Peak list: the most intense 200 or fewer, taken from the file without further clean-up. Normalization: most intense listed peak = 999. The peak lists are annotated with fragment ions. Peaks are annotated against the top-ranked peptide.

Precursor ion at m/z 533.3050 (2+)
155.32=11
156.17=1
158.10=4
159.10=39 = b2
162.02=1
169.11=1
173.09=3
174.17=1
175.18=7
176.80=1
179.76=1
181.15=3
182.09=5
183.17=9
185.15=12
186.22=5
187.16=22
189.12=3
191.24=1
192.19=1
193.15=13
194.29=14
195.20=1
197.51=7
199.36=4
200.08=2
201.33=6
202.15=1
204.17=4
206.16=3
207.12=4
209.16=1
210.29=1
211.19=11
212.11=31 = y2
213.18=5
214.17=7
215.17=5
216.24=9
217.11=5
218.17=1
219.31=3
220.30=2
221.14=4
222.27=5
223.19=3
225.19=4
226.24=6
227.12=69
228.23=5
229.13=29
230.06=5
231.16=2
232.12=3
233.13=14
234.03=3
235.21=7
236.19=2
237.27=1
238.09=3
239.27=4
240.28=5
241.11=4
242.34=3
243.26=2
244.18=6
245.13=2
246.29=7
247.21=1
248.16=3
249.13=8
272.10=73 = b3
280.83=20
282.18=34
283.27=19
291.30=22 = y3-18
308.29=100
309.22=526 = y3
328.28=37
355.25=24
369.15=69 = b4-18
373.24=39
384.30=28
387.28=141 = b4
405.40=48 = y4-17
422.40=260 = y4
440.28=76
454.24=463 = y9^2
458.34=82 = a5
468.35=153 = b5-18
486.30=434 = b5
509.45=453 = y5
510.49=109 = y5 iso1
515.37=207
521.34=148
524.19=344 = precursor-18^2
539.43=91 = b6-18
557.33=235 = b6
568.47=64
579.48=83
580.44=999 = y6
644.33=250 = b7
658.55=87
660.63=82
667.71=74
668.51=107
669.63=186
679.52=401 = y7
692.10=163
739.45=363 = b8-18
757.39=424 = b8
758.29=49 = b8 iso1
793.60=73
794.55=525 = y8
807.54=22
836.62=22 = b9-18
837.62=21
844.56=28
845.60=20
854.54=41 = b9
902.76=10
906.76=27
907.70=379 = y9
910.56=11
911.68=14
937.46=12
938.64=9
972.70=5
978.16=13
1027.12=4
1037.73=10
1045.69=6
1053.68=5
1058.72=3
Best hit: SALDVASLPGK[Label:13C(6)15N(2)] [99%]
Formula: C40[13C]6H80N10[15N]2O16; Intensity explained: 76%; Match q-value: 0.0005; Observed mass: 1064.595 Da; Residues the ladder does not order: S1-A2, G10-K11

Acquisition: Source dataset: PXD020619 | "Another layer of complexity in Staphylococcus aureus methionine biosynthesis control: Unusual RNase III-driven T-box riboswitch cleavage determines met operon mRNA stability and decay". Sample: Staphylococcus aureus subsp. aureus str. Newman. Sample conditions: strain: Newman; material: cells; medium: chemically defined medium without methionine; treatment: methionine addition after methionine deprivation; dose: 10 mM methionine. Proteins were digested with trypsin. Fragment tolerance: 0.5 m/z.